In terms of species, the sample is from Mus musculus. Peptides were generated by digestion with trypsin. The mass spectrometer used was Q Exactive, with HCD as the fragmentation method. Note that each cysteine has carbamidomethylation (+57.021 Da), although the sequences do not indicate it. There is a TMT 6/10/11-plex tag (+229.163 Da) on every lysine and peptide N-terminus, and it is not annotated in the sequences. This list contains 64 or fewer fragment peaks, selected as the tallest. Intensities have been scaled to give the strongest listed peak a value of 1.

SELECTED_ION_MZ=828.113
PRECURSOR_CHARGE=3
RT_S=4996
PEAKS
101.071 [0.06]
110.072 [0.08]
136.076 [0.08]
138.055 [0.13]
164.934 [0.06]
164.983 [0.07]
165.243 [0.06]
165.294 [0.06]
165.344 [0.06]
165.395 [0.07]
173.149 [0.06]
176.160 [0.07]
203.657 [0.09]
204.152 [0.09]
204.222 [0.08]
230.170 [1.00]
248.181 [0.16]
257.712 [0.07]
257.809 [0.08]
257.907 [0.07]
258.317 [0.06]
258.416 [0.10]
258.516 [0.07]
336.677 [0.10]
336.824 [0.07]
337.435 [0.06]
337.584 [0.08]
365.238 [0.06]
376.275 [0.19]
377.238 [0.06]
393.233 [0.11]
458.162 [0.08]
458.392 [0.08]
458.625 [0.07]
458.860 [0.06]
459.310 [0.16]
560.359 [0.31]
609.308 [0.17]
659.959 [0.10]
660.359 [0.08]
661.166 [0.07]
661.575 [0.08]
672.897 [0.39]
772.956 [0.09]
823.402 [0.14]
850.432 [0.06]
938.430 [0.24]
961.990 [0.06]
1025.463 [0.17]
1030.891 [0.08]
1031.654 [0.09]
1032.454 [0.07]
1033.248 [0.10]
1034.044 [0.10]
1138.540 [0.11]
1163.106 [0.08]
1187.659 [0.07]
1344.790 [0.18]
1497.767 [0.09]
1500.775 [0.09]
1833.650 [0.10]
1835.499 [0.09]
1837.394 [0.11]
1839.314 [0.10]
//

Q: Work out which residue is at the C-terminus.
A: Lysine (K)

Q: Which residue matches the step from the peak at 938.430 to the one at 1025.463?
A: With a residue mass of 87.032, serine (S) matches the gap of 87.033.

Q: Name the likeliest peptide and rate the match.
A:
1. YSEVDDSLPSGGEKPSK - 99%

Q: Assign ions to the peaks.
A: 136.076 immonium Y | 230.170 cleaved tag | 365.238 a1 | 376.275 y1 | 393.233 b1 | 459.310 y4++ | 560.359 y3 | 609.308 b3 | 672.897 y9++ | 772.956 y11++ | 823.402 b5 | 938.430 b6 | 961.990 b14++ | 1025.463 b7 | 1138.540 b8 | 1344.790 y9